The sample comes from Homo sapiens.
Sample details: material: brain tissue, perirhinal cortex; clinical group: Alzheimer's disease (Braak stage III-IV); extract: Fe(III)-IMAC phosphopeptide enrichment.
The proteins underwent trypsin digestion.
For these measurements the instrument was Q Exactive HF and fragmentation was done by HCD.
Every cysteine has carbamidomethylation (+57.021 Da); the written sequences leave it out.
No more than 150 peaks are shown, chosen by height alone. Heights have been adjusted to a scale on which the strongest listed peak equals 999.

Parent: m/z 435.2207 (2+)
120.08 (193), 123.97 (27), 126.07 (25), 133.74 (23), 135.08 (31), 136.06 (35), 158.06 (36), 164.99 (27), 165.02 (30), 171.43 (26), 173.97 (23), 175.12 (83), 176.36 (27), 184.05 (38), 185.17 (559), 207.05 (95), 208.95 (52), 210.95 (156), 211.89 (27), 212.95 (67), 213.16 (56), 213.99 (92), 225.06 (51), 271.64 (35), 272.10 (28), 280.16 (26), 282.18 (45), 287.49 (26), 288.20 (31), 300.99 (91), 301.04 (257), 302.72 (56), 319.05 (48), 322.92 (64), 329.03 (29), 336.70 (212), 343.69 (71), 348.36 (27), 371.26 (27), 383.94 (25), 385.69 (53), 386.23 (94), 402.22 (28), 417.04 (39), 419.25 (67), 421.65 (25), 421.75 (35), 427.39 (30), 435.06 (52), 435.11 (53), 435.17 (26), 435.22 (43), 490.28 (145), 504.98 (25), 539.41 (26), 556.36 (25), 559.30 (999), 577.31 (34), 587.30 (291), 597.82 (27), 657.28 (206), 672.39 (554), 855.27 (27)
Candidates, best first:
#1 VLS[Phospho]AMIR | 99%
Modified residues: phosphorylation on S3; Elemental formula: C34H65N10O12PS; Calculated mass: 868.4242 Da; Share of listed intensity explained: 55%; Backbone bonds with an ion: 6 of 6; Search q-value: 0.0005; Protein: 5-hydroxymethyl-dUMP N-hydrolase (DNPH1, O43598); Observed mass: 868.427 Da
Annotation:
mz,ion
175.12,y1 +R
288.20,y2 +I
419.25,y3 +M
490.28,y4 +A
657.28,y5 +S[Phospho]
385.69,y6²⁺ +L
213.16,b2 +VL
402.22,y3-NH3
559.30,y5-H3PO4
280.16,y5-H3PO4²⁺
672.39,y6-H3PO4
336.70,y6-H3PO4²⁺
282.18,b3-H3PO4
185.17,a2
386.23,prec-H3PO4²⁺
435.22,prec²⁺